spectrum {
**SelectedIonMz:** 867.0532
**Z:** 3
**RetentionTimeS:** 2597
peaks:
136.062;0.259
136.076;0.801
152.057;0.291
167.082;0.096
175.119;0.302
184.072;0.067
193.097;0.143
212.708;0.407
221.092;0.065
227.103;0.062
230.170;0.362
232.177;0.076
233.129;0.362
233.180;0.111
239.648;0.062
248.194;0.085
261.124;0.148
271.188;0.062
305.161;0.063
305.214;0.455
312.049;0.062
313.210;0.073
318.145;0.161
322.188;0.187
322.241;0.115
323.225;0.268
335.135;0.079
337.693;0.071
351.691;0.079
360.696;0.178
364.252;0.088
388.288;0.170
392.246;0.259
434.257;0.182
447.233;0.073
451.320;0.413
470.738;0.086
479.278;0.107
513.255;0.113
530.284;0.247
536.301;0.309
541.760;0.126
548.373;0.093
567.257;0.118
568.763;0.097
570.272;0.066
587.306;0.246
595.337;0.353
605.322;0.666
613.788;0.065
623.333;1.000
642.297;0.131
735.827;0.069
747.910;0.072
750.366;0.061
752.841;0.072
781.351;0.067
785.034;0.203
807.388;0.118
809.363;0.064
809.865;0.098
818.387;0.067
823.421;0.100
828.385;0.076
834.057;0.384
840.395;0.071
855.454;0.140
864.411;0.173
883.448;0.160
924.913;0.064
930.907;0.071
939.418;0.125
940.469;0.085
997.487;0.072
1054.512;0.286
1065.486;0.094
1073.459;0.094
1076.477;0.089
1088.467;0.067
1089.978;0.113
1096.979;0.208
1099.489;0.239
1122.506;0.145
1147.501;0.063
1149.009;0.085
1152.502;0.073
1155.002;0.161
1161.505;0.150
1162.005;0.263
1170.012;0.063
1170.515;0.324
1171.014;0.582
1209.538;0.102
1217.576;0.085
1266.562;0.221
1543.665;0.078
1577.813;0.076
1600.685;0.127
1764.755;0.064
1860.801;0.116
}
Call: (+304.21)-SSGSPYGGGYGSGGGSGGYGS(+79.97)RRF isolated at M+1, 0.60; else (+304.21)-SSGSPYGGGYGSGGGS(+79.97)GGYGSRRF isolated at M+1, 0.40
Precursor neutral mass: 2598.138 Da (M+1 peak)
Ions assigned (best match):
| m/z | ion |
|---|---|
| 322.188 | y2+ |
| 239.648 | y3++ |
| 392.246 | b1+ |
| 479.278 | b2+ |
| 536.301 | b3+ |
| 623.333 | b4+ |
| 883.448 | b6+ |
| 940.469 | b7+ |
| 997.487 | b8+ |
| 1054.512 | b9+ |
| 1217.576 | b10+ |
| 305.161 | y2-NH3+ |
| 513.255 | y10-H3PO4++ |
| 541.760 | y11-H3PO4++ |
| 570.272 | y12-H3PO4++ |
| 613.788 | y13-H3PO4++ |
| 642.297 | y14-H3PO4++ |
| 809.363 | y18-H3PO4++ |
| 939.418 | y20-H3PO4++ |
| 605.322 | b4-H2O+ |
| 364.252 | a1+ |
| 595.337 | a4+ |
| 855.454 | a6+ |
| 834.057 | precursor-H3PO4+++ |
| 318.145 | int. PYG |
| 335.135 | int. YGGG |
| 136.076 | imm(Y) |
| 305.214 | whole tag |
| 809.865 | y18-H3PO4++ isotope |

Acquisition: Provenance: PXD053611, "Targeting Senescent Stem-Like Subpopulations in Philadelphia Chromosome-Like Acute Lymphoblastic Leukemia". organism=Mus musculus. The sample: run type: fraction series; material: leukemia cells from xenograft; health: CRLF2-rearranged Ph-like B-cell acute lymphoblastic leukemia; treatment: ruxolitinib in vivo; extract: TiO2 phosphopeptide enrichment; mixed channels: ruxolitinib 0, 3, 7, 28, 56 days in two xenograft models; fraction: 14. enzyme=trypsin. Instrument: Q Exactive HF (fragmentation by HCD).